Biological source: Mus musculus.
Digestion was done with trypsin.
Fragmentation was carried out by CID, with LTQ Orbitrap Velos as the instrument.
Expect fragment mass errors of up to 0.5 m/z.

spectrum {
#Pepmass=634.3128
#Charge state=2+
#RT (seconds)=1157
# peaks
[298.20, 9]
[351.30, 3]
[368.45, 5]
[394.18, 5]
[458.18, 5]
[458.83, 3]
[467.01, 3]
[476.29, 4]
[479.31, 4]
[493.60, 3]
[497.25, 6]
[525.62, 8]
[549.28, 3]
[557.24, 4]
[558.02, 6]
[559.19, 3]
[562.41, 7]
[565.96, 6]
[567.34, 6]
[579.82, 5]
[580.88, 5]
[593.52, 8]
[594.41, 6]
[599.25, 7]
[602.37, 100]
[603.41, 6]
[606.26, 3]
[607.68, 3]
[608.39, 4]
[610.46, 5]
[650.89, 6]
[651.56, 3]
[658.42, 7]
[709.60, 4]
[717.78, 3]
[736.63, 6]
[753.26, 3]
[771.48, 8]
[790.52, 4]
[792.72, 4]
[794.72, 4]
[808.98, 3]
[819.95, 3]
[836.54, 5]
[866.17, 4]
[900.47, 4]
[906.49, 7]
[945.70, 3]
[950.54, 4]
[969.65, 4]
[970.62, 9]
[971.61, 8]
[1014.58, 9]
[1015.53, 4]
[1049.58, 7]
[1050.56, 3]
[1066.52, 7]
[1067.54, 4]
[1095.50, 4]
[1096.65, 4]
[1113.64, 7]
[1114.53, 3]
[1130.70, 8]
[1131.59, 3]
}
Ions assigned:
ion	m/z
b2	298.20
y3-NH3	351.30
y3	368.45
b3-H2O	394.18
y5-NH3	593.52
y5	610.46
b5	658.42
y6	709.60
b6	771.48
b7	900.47
y8	970.62
b8	1014.58
b8+i	1015.53
b9-NH3	1096.65
y9	1130.70
y9+i	1131.59
Proposed sequence: HC(+57.02)NM(+15.99)VLENVK(+8.01)
Match confidence: high, 99%
Alternative assignments: n/a
Precursor error: +13.4 ppm
Explained intensity: 23%
Organism: Mus musculus